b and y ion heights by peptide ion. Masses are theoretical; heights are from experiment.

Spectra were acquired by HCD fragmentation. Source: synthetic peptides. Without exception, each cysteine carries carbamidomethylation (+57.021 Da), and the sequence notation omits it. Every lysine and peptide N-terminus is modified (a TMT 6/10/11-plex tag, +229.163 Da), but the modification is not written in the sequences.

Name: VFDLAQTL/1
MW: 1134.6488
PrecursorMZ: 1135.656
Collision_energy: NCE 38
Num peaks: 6
329.239 31 b(1)
476.307 11 b(2)
591.334 100 b(3)
704.418 21 b(4)
775.455 13 b(5)
903.514 5 b(6)

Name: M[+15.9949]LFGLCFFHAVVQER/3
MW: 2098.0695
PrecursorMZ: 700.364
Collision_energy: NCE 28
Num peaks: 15
419.730 9 y(7)++
432.220 2 y(3)
493.264 2 y(8)++
531.289 3 y(4)
566.799 1 y(9)++
630.357 6 y(5)
646.814 2 y(10)++
701.394 100 y(6)
735.367 5 b(10)++
784.901 2 b(11)++
807.464 2 b(5)
838.453 6 y(7)
967.494 2 b(6)
985.521 1 y(8)
1114.563 2 b(7)

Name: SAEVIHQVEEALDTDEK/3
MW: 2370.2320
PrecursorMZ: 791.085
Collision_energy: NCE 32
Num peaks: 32
317.202 1 b(1)
376.276 15 y(1)
388.239 1 b(2)
433.750 42 b(6)++
497.780 100 b(7)++
505.318 27 y(2)
517.282 10 b(3)
547.314 42 b(8)++
611.835 44 b(9)++
616.350 28 b(4)
620.345 14 y(3)
676.356 56 b(10)++
711.875 56 b(11)++
721.393 33 y(4)
729.434 60 b(5)
753.380 1 y(11)++
768.417 9 b(12)++
821.910 7 y(12)++
825.930 16 b(13)++
836.420 46 y(5)
866.493 20 b(6)
876.454 2 b(14)++
933.968 4 b(15)++
949.504 31 y(6)
994.552 3 b(7)
998.489 1 b(16)++
1020.541 23 y(7)
1093.620 2 b(8)
1149.584 15 y(8)
1278.626 22 y(9)
1377.695 15 y(10)
1505.753 3 y(11)

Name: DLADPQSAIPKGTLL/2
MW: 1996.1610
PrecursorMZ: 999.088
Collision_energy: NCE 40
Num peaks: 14
345.197 53 b(1)
458.281 26 b(2)
529.318 21 b(3)
644.345 100 b(4)
741.398 2 b(5)
760.513 4 y(5)
857.566 43 y(6)
869.457 4 b(6)
956.489 5 b(7)
970.650 2 y(7)
1027.526 7 b(8)
1128.719 1 y(9)
1140.610 3 b(9)
1353.830 2 y(11)

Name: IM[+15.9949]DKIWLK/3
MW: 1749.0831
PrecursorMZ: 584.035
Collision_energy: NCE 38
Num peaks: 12
343.254 27 b(1)
376.276 44 y(1)
481.791 7 b(4)++
489.360 31 y(2)
538.333 5 b(5)++
573.394 100 y(5)++
605.317 13 b(3)
630.908 15 y(6)++
675.439 40 y(3)
687.915 5 b(7)++
704.425 5 y(7)++
788.523 13 y(4)

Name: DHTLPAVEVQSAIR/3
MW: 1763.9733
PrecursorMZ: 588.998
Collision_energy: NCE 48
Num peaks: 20
175.119 43 y(1)
241.632 39 b(2)++
288.203 7 y(2)
292.156 24 b(3)++
345.197 100 b(1)
348.698 6 b(4)++
359.240 6 y(3)
432.742 1 b(6)++
446.272 20 y(4)
482.256 79 b(2)
574.331 16 y(5)
583.304 43 b(3)
673.399 22 y(6)
696.388 20 b(4)
793.441 1 b(5)
802.442 19 y(7)
864.478 2 b(6)
901.510 13 y(8)
972.547 12 y(9)
1069.600 9 y(10)

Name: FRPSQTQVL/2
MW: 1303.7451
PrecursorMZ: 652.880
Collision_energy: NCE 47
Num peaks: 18
132.102 50 y(1)
231.170 37 y(2)
359.216 39 b(4)++
377.239 76 b(1)
423.245 42 b(5)++
460.277 100 y(4)
464.764 53 y(8)++
473.769 58 b(6)++
533.340 37 b(2)
537.798 50 b(7)++
587.333 5 b(8)++
588.335 3 y(5)
717.424 37 b(4)
772.420 5 y(7)
845.483 21 b(5)
928.521 16 y(8)
946.531 24 b(6)
1074.589 13 b(7)

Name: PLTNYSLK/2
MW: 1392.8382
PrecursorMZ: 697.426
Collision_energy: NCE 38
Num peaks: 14
327.223 7 b(1)
376.276 100 y(1)
440.307 62 b(2)
489.360 32 y(2)
541.355 33 b(3)
576.392 46 y(3)
655.398 34 b(4)
739.455 27 y(4)
818.461 23 b(5)
853.498 23 y(5)
905.493 23 b(6)
954.546 29 y(6)
1018.577 10 b(7)
1067.630 9 y(7)

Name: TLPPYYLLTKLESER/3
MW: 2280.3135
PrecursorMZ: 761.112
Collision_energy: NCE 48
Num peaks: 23
175.119 39 y(1)
304.162 4 y(2)
331.218 96 b(1)
391.194 17 y(3)
444.302 100 b(2)
495.793 2 y(6)++
520.236 6 y(4)
541.355 4 b(3)
546.317 2 y(7)++
602.859 2 y(8)++
633.320 6 y(5)
659.401 1 y(9)++
740.932 1 y(10)++
801.471 12 b(5)
822.464 2 y(11)++
870.990 4 y(12)++
919.517 3 y(13)++
964.534 3 b(6)
990.578 3 y(6)
1091.626 5 y(7)
1204.710 4 y(8)
1317.794 2 y(9)
1480.857 1 y(10)

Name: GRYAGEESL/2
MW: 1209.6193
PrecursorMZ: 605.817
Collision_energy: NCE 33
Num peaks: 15
132.102 22 y(1)
219.134 49 y(2)
287.192 1 b(1)
339.200 8 b(4)++
348.177 3 y(3)
367.711 6 b(5)++
432.232 53 b(6)++
443.293 5 b(2)
496.754 100 b(7)++
540.270 66 b(8)++
677.393 2 b(4)
734.415 1 b(5)
863.457 5 b(6)
992.500 6 b(7)
1079.532 2 b(8)